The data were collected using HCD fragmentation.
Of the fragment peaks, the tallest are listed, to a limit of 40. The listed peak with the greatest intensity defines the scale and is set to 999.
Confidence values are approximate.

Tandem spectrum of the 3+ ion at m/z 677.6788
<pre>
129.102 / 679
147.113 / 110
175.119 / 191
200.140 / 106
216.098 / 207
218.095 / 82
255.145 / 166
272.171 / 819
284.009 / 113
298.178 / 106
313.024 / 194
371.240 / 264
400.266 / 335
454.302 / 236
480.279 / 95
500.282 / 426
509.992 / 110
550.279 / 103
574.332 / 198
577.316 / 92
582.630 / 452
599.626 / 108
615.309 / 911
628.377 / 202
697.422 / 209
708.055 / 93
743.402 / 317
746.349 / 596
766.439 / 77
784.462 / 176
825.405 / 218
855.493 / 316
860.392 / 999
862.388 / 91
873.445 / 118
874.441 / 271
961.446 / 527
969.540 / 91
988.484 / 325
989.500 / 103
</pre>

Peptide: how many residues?
Its length is 19 residues.

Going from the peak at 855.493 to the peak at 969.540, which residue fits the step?
A residue mass of 114.043, that of asparagine (N), matches the observed gap of 114.047.

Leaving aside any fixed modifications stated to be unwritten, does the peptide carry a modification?
No modifications to list.

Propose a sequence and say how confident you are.
KAPLSTVSANTTNMDEVPR - very strong

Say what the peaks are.
- y1, 175.119
- b2, 200.140
- NT internal, 216.098
- y2-NH3, 255.145
- y2, 272.171
- PLS internal, 298.178
- y3, 371.240
- b5-NH3, 480.279
- y4, 500.282
- b12-H2O 2+, 577.316
- y5, 615.309
- b7, 697.422
- y6, 746.349
- b8-H2O, 766.439
- b8, 784.462
- b9, 855.493
- y7, 860.392
- y8, 961.446
- b10, 969.540

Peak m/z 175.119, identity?
The ion at m/z 175.119 is y1, corresponding to the last residue (R), charge 1+.